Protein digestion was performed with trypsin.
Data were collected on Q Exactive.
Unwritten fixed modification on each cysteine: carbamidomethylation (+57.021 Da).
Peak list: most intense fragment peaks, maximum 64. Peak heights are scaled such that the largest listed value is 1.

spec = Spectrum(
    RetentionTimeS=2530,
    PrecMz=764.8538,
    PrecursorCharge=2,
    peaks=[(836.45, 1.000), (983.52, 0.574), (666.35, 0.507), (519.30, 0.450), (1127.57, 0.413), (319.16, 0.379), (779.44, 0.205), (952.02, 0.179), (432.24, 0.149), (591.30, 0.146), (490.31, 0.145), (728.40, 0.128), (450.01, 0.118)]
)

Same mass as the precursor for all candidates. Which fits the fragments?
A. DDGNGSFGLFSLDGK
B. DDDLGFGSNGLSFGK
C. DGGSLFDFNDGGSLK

Final answer: A, DDGNGSFGLFSLDGK. How many b and y ions does each candidate match? 7 for A, 0 for B and 0 for C.

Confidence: 99%
Fragment ions:
319.16 → y3
432.24 → y4
666.35 → y6
779.44 → y7
836.45 → y8
983.52 → y9
1127.57 → y11